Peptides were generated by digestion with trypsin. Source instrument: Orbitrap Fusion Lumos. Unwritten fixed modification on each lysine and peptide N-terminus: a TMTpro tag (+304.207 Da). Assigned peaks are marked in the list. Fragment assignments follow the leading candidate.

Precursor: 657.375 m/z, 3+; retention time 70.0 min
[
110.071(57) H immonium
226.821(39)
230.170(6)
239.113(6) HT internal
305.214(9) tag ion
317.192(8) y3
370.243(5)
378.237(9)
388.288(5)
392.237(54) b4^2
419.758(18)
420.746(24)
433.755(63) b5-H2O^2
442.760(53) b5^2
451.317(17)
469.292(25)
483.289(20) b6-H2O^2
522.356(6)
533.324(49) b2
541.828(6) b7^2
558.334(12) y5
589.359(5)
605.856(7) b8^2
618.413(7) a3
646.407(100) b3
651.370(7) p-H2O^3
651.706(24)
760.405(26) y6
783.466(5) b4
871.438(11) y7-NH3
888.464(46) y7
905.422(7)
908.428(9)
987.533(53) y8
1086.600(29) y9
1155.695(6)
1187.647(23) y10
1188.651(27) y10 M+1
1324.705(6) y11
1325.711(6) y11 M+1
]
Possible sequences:
1) EVLHTVVQW(+15.99)QLAAR, probability 90%
PTMs: oxidation on W9 | Molecular formula: C83[13C]7H145N23[15N]2O24 | Calculated monoisotopic mass: 1969.1070 Da | Bonds covered: 9 of 13 | Source protein: Large ribosomal subunit protein uL4 (rplD, P61061) | Residues: 31-44 | Precursor neutral mass: 1969.103 Da